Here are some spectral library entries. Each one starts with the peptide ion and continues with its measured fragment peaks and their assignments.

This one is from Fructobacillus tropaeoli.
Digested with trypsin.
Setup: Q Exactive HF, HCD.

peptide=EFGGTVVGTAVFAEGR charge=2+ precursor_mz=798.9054
86.097, 100
72.081, 88 = imm(V)
456.186, 87
249.123, 65 = a2
474.199, 59 = b5-H2O
232.140, 43 = y2
259.108, 42 = b2-H2O
120.081, 40 = imm(F)
573.265, 35 = b6-H2O
579.288, 33 = y5
198.087, 32 = int GGT-H2O
527.258, 26
432.220, 25 = y4
345.155, 25
70.066, 24
297.156, 24
555.256, 23
129.103, 23
303.747, 22
316.129, 21 = b3-H2O
907.463, 21 = y9
216.097, 20 = int GGT
678.352, 20 = y6
231.113, 19
110.072, 16
269.161, 16
315.165, 16 = int GGTV
189.069, 15
277.118, 15 = b2
363.166, 15 = int FGGT
136.076, 15
175.119, 14 = y1
147.113, 14
260.108, 14
101.071, 14
373.150, 14 = b4-H2O
528.249, 13
545.270, 13
444.219, 13
749.394, 12 = y7
240.134, 12
492.212, 12 = b5
84.045, 12 = imm(E-H2O)
201.124, 11 = int TV
229.118, 11
102.055, 11 = a1
209.129, 10
159.076, 10 = int GT
288.135, 9
428.192, 9
74.060, 9 = imm(T)
591.278, 9 = b6
84.081, 9
546.262, 9
430.173, 8
263.103, 8
113.071, 8
714.280, 8
429.188, 8
361.185, 8 = y3
242.151, 8
334.141, 8 = b3
287.173, 8
143.118, 7
Estimated confidence: 0.99

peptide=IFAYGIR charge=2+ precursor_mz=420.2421
86.097, 100 = imm(L/I)
579.324, 43 = y5
120.081, 43 = imm(F)
233.164, 34 = a2
726.392, 14 = y6
508.287, 12 = y4
261.159, 11 = b2
175.119, 10 = y1
69.070, 6
345.224, 5 = y3
328.197, 5 = y3-NH3
104.053, 4
292.128, 3 = int AYG
191.117, 3 = int FA-CO
158.092, 3 = y1-NH3
491.260, 3 = y4-NH3
56.050, 3
136.075, 3 = imm(Y)
143.118, 2 = int GI-CO
294.182, 2
171.112, 2 = int GI
219.113, 2 = int FA
562.298, 2 = y5-NH3
271.176, 2 = y2-NH3
377.218, 2
207.112, 1 = int AY-CO
64.367, 1
129.102, 1
235.106, 1 = int AY
332.197, 1 = b3
303.722, 1
70.066, 1
Estimated confidence: 0.99

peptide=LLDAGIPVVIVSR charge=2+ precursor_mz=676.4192
86.097, 100 = imm(L/I)
199.180, 44 = a2
769.492, 37 = y7
357.177, 25 = int LDAG
342.203, 18 = b3
227.175, 17 = b2
470.260, 15 = b5
120.081, 12
72.081, 10 = imm(V)
244.093, 10 = int DAG
242.150, 9 = int AGI
70.066, 8 = imm(P)
442.267, 8 = a5
329.182, 7
175.119, 6 = y1
136.076, 6
197.128, 5 = int PV
296.197, 5 = int PVV
339.164, 5
474.303, 4 = y4
84.045, 4
355.234, 4
425.239, 4
101.071, 4
303.756, 3
555.349, 3
171.112, 3 = int GI
129.103, 3
215.139, 3
385.247, 3 = y7(2+)
84.081, 3
409.279, 3 = int IPVV
361.218, 3 = y3
102.055, 3
410.268, 3
229.118, 3 = int LD
295.237, 3
143.118, 3 = int GI-CO
267.243, 3
573.372, 2 = y5
481.303, 2
303.713, 2
262.151, 2 = y2
169.134, 2 = int PV-CO
452.252, 2 = b5-H2O
284.196, 2
187.072, 2 = int DA
300.156, 2 = int LDA
270.181, 2
327.240, 2
312.154, 2
235.144, 2
201.124, 2 = int LD-CO
353.219, 2
565.344, 2
538.329, 2
714.177, 1
310.213, 1 = int IPV
424.256, 1
447.257, 1
466.305, 1
88.040, 1 = imm(D)
147.112, 1
85.496, 1
Estimated confidence: 0.99

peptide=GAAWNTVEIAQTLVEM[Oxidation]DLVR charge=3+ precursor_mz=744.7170
86.097, 100 = imm(L/I)
72.081, 41 = imm(V)
159.091, 36 = imm(W)
101.071, 20 = a2
303.747, 19
70.066, 19
74.061, 15 = imm(T)
200.102, 15 = b3
129.066, 15 = b2
175.119, 14 = y1
84.045, 12 = imm(E-H2O)
187.144, 9 = int TL-CO
714.373, 9 = y6-CH4SO
274.187, 8 = y2
120.080, 8
155.081, 8
387.270, 8 = y3
102.055, 8 = imm(E)
215.139, 7 = int TL
283.138, 7
201.122, 7 = int TV
129.102, 7
136.075, 7
502.296, 6 = y4
358.186, 6 = a4
258.123, 6 = int AW
713.915, 6
877.444, 6 = y7
261.159, 5
649.332, 5 = y5
84.081, 5
778.378, 5 = y6
86.091, 5
386.180, 5 = b4
226.117, 4
444.207, 4 = int NTVE
55.055, 4
56.050, 4
396.222, 4
185.164, 4 = int LV-CO
1206.130, 4
143.117, 3
125.669, 3
187.087, 3
70.069, 3
315.164, 3 = int NTV
420.265, 3
828.284, 3
209.131, 3
213.158, 3 = int LV
173.128, 3 = int TV-CO
99.055, 3
265.102, 3
62.435, 3
205.521, 3
58.509, 3
128.216, 3
121.087, 3
Estimated confidence: 0.99